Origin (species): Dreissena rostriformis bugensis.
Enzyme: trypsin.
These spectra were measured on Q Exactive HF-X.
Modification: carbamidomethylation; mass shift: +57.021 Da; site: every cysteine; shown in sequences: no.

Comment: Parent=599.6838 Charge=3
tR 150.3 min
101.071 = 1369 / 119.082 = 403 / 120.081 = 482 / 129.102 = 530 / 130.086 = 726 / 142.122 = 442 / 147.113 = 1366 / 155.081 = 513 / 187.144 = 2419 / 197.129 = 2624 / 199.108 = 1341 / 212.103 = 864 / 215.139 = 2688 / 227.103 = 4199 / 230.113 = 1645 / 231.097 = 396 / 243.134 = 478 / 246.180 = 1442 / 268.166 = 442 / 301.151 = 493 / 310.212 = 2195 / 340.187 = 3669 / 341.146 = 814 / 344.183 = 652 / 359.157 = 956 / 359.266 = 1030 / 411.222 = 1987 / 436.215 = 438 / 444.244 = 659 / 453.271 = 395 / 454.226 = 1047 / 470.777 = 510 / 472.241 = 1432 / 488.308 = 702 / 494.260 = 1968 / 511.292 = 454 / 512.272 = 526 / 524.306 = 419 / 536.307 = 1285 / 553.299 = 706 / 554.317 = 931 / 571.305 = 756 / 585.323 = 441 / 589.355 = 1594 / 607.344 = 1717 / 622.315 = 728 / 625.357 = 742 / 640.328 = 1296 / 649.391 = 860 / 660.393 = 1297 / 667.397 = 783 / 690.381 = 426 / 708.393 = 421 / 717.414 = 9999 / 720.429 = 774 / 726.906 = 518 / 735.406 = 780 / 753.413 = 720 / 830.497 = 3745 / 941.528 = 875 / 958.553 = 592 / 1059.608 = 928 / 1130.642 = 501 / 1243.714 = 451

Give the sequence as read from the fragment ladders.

The precursor, m/z 599.6838 with charge state 3+, has neutral mass 1796.030 Da.

Start at 19.018 (water plus a proton) and follow the y series from the C-terminus:
y1 147.113: +128.095 = K
y2 246.180: +99.067 = V
y3 359.266: +113.086 = L/I
y4 488.308: +129.042 = E
y5 589.355: +101.047 = T
y6 660.393: +71.038 = A
y7 717.414: +57.021 = G
y8 830.497: +113.083 = L/I
y9 958.553: +128.056 = Q
y10 1059.608: +101.055 = T
y11 1130.642: +71.034 = A
y12 1243.714: +113.072 = L/I
Taking the last y ion from MH+ leaves 553.32 = an unassigned stretch

b ladder as read from the N-terminus, with a proton (1.007) as the base:
b2 215.139: +214.132 = a gap that may be L/I + T (this step gives no order)
b? 554.317: +339.178 = an unassigned stretch
b? 667.397: +113.080 = L/I

What the steps support is <214.132><339.178>LATQLGATELVK; they leave the rest open. Leu and Ile weigh the same, so both are written L.

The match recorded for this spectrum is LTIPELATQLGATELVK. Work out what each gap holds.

214.132 Da is LT, whose residues add up to 214.132.
339.178 Da is IPE, whose residues add up to 339.179.
The whole peptide comes to 1796.030 Da, against 1796.030 measured.

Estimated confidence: confident
Ions assigned:
Q immonium	101.071
y1-H2O	129.102
y1-NH3	130.086
y1	147.113
a2	187.144
b2-H2O	197.129
int PE-CO	199.108
int TQ-H2O	212.103
b2	215.139
int PE	227.103
int TQ	230.113
int TE	231.097
int EL	243.134
y2	246.180
int ATQ	301.151
b3-H2O	310.212
int IPE	340.187
int TEL	344.183
int GATE	359.157
y3	359.266
int PELA	411.222
int IPEL	453.271
y9-H2O++	470.777
y4	488.308
int PELAT	512.272
b5-H2O	536.307
b5	554.317
y5	589.355
int PELATQ	640.328
b6-H2O	649.391
y6	660.393
b6	667.397
y7	717.414
b7-H2O	720.429
y14-NH3++	726.906
y14++	735.406
y8	830.497
y9-NH3	941.528
y9	958.553
y10	1059.608
y11	1130.642
y12	1243.714